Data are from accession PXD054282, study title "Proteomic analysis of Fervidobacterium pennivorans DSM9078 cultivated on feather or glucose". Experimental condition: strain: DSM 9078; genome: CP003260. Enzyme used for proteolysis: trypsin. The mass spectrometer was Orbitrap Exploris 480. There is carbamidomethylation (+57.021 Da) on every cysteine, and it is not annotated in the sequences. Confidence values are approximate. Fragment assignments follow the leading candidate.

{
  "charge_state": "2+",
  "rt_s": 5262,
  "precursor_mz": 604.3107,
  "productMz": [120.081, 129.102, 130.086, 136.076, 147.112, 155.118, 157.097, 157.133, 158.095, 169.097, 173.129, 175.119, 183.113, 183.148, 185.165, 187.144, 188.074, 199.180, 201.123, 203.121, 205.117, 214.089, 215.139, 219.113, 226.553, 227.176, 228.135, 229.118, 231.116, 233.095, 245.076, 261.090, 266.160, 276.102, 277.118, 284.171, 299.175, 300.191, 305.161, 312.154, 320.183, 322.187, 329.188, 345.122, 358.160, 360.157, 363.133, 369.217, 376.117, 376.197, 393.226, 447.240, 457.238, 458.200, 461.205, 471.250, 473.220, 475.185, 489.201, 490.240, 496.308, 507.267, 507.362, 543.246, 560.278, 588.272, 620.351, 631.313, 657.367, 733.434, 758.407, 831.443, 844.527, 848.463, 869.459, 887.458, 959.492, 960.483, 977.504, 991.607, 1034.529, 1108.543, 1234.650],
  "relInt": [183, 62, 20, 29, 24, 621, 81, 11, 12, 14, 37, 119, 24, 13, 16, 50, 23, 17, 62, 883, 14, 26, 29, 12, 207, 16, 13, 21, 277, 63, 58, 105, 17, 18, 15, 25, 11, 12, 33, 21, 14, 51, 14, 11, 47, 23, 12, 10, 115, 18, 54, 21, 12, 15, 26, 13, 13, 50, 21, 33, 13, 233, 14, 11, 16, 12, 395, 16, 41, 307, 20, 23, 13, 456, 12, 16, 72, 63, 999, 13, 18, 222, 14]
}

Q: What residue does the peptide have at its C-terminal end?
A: That is arginine (R).

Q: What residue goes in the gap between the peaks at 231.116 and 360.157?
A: Between the peaks lies a gap of 129.041, matching glutamate (E), for which the residue mass is 129.043.

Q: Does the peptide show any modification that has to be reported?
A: No.

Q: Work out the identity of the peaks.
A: 977.504 y_8+, 203.121 a_2+, 848.463 y_7+, 620.351 y_5+, 733.434 y_6+, 231.116 b_2+, 507.267 y_4+, 1108.543 y_9+, 120.081 imm(F), 175.119 y_1+, 376.117 MED internal, 261.090 ME internal, 959.492 y_8-H2O+, 233.095 ME-CO internal, 960.483 y_8-NH3+, 201.123 DI-CO internal, 245.076 ED internal, 393.226 y_3+, 322.187 y_2+, 475.185 b_4+, 358.160 EDI internal, 490.240 y_4-NH3+, 305.161 y_2-NH3+, 360.157 b_3+, 831.443 y_7-NH3+, 489.201 MEDI internal, 229.118 DI internal, 376.197 y_3-NH3+, 199.180 IL-CO internal, 560.278 a_5+, 227.176 IL internal, 228.135 LN internal, 219.113 AF internal, 158.095 y_1-NH3+, 588.272 b_5+

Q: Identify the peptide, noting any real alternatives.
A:
* VMEDILNAFR: 99%

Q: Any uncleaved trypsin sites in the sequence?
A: None.

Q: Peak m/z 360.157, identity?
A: Assignment for m/z 360.157: b_3+, i.e. the first 3 residues (VME), charge 1+.

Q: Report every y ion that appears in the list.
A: y1, y2, y3, y4, y5, y6, y7, y8 and y9.